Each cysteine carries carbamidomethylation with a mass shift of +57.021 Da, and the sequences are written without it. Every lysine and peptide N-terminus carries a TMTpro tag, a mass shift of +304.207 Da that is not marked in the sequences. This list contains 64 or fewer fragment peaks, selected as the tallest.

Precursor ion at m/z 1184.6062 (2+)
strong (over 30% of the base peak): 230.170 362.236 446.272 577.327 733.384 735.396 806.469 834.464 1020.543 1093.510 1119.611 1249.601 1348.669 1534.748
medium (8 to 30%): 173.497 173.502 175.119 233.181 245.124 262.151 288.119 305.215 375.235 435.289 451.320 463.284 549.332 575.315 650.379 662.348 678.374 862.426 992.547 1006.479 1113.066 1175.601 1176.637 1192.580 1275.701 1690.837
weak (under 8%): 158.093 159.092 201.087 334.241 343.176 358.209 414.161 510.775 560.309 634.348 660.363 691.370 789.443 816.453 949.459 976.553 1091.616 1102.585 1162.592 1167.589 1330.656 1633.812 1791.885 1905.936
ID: GTNTGVWVGVSGSEASEALSR
Est. probability: 0.99
PTMs: only the fixed ones; Calculated mass: 2367.1991 Da; Precursor mass error: -0.5 ppm; Species: Rattus norvegicus
Interpreted peaks:
y13: 1249.601
b6: 834.464
b5: 735.396
b7: 1020.543
y4: 446.272
a6: 806.469
y15: 1534.748
b3: 577.327
y7: 733.384
y11: 1093.510
b1: 362.236
b8: 1119.611
y14: 1348.669
y1: 175.119
b4: 678.374
b2: 463.284
y10: 1006.479
whole tag: 305.215
precursor-H2O++: 1175.601
a7: 992.547
a4: 650.379
y6: 662.348
a2: 435.289
y17: 1690.837
y8: 862.426
y3: 375.235
b9: 1176.637
a3: 549.332
y2: 262.151
y12: 1192.580
SEA internal: 288.119
y2-NH3: 245.124
b10: 1275.701
y5: 575.315
y16: 1633.812
Imm-W: 159.092
y9: 949.459
y18: 1791.885
y3-NH3: 358.209
b6-H2O: 816.453
a8: 1091.616
y1-NH3: 158.093
b4-H2O: 660.363
y19: 1905.936
y14-H2O: 1330.656
a1: 334.241
b8-NH3: 1102.585
GVW internal: 343.176
EA internal: 201.087

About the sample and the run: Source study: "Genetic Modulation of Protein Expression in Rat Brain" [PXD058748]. Organism: Rattus norvegicus. Experimental condition: material: whole brain. Proteins were proteolysed with trypsin. Fragmentation was carried out by HCD, with Orbitrap Fusion as the instrument.